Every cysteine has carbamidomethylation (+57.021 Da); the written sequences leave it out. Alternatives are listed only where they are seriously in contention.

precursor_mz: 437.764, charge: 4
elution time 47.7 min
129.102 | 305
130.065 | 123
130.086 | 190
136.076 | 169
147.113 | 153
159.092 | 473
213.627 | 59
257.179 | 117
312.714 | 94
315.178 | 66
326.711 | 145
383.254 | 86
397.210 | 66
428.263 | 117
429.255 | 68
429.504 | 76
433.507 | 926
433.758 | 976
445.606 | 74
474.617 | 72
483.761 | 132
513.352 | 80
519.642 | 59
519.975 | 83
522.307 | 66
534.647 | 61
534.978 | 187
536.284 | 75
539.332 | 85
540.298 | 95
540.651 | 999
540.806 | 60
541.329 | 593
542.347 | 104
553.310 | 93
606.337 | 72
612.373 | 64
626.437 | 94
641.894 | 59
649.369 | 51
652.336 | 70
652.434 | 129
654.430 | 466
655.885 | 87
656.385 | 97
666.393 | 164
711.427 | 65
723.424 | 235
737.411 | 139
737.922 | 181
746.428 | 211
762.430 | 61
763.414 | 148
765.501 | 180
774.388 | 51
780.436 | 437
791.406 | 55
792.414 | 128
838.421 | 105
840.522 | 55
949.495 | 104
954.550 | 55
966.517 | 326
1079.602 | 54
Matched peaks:
- 147.113: y1
- 397.210: y3
- 553.310: y4
- 666.393: y5
- 780.436: y6
- 966.517: y7
- 483.761: y7++
- 1079.602: y8
- 540.298: y8++
- 540.651: y13+++
- 534.647: b13+++
- 129.102: y1-H2O
- 130.086: y1-NH3
- 536.284: y4-NH3
- 649.369: y5-NH3
- 762.430: y6-H2O
- 763.414: y6-NH3
- 949.495: y7-NH3
- 213.627: b4-NH3++
- 539.332: b5-NH3
- 326.711: b6-NH3++
- 765.501: b7-NH3
- 383.254: b7-NH3++
- 711.427: b12-NH3++
- 433.507: precursor-NH3++++
- 315.178: internal GTR
- 428.263: internal GTRI
- 136.076: Y immonium
- 159.092: W immonium
- 433.758: precursor-NH3++++ isotope
Proposed peptides:
1. KGTRIIIWNLRSYK	0.99
Elemental formula: C81H134N24O19
Explained intensity: 62%
Bonds covered: 8 of 13
Source protein: MORC family CW-type zinc finger protein 3 (MORC3, Q14149)
Taxon: Homo sapiens
Order not fixed by the main ion series: G2-I6, S12-Y13

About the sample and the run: This sample is of Homo sapiens origin. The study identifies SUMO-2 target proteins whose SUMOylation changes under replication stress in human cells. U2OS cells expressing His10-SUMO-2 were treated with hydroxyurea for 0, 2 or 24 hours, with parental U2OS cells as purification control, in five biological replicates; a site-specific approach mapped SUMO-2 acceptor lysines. His10-SUMO-2 conjugates purified in one step under denaturing conditions, digested, and analysed by label-free LC-MS/MS on a Q Exactive. Conditions of this sample: strain: U2OS; treatment: hydroxyurea; time: 24 h; extract: His10-SUMO-2 conjugate purification (denaturing). The digesting enzyme was trypsin. Fragmentation by HCD.